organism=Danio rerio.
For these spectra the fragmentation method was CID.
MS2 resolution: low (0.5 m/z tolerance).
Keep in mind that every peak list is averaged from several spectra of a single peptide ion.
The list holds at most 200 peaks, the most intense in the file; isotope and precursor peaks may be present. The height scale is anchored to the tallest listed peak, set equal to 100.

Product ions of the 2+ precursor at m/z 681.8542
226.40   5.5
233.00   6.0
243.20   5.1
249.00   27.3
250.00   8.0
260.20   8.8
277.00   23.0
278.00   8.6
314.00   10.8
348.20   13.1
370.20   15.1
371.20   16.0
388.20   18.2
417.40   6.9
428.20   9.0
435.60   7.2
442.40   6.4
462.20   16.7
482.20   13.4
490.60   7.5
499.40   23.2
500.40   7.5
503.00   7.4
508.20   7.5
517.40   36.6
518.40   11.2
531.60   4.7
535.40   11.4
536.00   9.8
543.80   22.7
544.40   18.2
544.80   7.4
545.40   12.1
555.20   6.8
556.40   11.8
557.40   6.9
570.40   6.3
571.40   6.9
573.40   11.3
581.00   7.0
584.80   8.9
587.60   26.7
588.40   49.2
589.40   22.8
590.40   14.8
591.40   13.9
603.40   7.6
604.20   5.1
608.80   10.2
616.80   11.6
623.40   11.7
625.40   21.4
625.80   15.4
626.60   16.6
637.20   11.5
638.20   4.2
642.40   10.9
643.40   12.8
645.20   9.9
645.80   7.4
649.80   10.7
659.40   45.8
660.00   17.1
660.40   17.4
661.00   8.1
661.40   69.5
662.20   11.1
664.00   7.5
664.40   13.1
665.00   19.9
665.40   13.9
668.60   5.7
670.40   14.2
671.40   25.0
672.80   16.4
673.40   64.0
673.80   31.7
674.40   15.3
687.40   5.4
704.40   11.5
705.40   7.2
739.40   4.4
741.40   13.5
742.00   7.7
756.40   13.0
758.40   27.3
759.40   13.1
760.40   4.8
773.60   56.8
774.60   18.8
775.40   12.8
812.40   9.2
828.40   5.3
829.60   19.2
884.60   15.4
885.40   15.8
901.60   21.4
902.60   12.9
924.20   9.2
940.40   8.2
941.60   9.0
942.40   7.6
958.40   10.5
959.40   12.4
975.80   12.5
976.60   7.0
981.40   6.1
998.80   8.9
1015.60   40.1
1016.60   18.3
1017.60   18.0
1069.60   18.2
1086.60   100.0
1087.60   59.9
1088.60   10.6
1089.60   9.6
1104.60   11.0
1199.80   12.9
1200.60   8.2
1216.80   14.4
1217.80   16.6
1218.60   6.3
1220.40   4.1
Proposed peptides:
1. IYANQNAAEQLK (prob. 0.99)
Modifications: none; Intensity explained: 41%
What each peak is:
243.20: y(2)-NH3
260.20: y(2)
348.20: b(3)
388.20: y(3)
462.20: b(4)
517.40: y(4)
518.40: y(4) isotope
543.80: y(10) 2+
570.40: y(5)-H2O
571.40: y(5)-NH3
573.40: b(5)-NH3
588.40: y(5)
589.40: y(5) isotope
590.40: b(5)
625.40: y(11) 2+
642.40: y(6)-NH3
659.40: y(6)
673.80: precursor-NH3 2+
687.40: b(6)-NH3
704.40: b(6)
756.40: y(7)-NH3
758.40: b(7)-NH3
759.40: b(7)-NH3 isotope
773.60: y(7)
774.60: y(7) isotope
828.40: b(8)-H2O
901.60: y(8)
902.60: y(8) isotope
1015.60: y(9)
1016.60: y(9) isotope
1069.60: y(10)-NH3
1086.60: y(10)
1087.60: y(10) isotope